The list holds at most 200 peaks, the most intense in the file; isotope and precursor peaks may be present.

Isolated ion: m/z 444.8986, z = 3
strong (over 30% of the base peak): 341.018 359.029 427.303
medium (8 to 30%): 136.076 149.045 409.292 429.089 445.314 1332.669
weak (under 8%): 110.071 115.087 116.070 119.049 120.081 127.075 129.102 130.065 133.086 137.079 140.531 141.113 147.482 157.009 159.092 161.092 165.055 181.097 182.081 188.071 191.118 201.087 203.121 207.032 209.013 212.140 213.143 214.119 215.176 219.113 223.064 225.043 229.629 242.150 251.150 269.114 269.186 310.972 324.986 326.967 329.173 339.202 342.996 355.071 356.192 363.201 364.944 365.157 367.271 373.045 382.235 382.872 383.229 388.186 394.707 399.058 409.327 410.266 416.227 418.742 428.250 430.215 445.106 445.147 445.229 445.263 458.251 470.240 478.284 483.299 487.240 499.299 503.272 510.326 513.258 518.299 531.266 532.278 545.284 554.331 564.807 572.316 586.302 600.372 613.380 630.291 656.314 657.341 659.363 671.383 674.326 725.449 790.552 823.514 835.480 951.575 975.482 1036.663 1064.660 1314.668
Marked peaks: 458.251 (y(3)); 229.629 (y(3)++); 545.284 (y(4)); 674.326 (y(5)); 430.215 (b(3)); 531.266 (b(4)); 659.363 (b(5)); 394.707 (b(6)++); 656.314 (y(5)-H2O); 487.240 (y(8)-NH3++); 513.258 (b(4)-H2O); 503.272 (a(4)); 159.092 (immonium W)
Suggested sequence: RWSTKESPRW (high)
Mods: none | Monoisotopic mass: 1331.6735 Da | Error: +0.4 ppm | Backbone bonds with an ion: 5 of 9 | Species: Homo sapiens | Residues whose order the peaks leave open: R1-S3, P8-W10

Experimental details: Sample organism: Homo sapiens. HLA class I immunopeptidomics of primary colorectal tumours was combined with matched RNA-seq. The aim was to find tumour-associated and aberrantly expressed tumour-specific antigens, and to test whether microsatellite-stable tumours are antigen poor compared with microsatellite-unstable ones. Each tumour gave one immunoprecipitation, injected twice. Recorded for this sample: material: primary tumor tissue (colon); clinical group: colorectal adenocarcinoma; extract: HLA class I peptides (W6/32 immunoprecipitation). Enzyme field: none; sample not digested. Acquired on Orbitrap Ascend.